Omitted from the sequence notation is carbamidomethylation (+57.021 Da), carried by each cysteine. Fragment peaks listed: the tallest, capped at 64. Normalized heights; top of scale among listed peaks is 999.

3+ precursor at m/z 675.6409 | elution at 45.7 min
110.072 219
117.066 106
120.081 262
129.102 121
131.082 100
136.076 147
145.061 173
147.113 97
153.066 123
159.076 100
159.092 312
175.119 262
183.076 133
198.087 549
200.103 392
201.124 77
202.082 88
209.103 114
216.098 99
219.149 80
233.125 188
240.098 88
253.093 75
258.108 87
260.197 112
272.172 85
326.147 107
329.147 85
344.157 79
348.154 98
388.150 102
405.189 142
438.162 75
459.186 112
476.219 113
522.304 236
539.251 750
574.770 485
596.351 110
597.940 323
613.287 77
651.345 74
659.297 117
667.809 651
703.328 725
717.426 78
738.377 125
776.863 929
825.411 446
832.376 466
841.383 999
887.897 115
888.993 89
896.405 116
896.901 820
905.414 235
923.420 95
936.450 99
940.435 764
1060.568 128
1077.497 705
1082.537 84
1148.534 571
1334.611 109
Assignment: GSAQEFAWAHDSSEYAIR (confidence 99%)
PTMs: none | Molecular formula: C89H125N25O30 | Mass error: -0.8 ppm | Observed mass: 2023.901 Da | Order not fixed by the main ion series: G1-S2, Y15-I17
What each peak is:
| m/z | ion |
|---|---|
| 175.119 | y1 |
| 522.304 | y4 |
| 651.345 | y5 |
| 738.377 | y6 |
| 825.411 | y7 |
| 940.435 | y8 |
| 1077.497 | y9 |
| 539.251 | y9^2 |
| 1148.534 | y10 |
| 574.770 | y10^2 |
| 1334.611 | y11 |
| 667.809 | y11^2 |
| 703.328 | y12^2 |
| 776.863 | y13^2 |
| 841.383 | y14^2 |
| 905.414 | y15^2 |
| 145.061 | b2 |
| 216.098 | b3 |
| 344.157 | b4 |
| 659.297 | y11-NH3^2 |
| 832.376 | y14-H2O^2 |
| 896.405 | y15-H2O^2 |
| 896.901 | y15-NH3^2 |
| 198.087 | b3-H2O |
| 326.147 | b4-H2O |
| 117.066 | a2 |
| 131.082 | internal SA-CO |
| 159.076 | internal SA |
| 200.103 | internal AQ |
| 209.103 | internal AH |
| 240.098 | internal QE-H2O |
| 253.093 | internal HD |
| 258.108 | internal QE |
| 329.147 | internal AQE |
| 348.154 | internal EFA |
| 405.189 | internal FAW |
| 110.072 | imm H |
| 120.081 | imm F |
| 136.076 | imm Y |
| 159.092 | imm W |

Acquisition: Source organism: Homo sapiens. Fragmentation: HCD.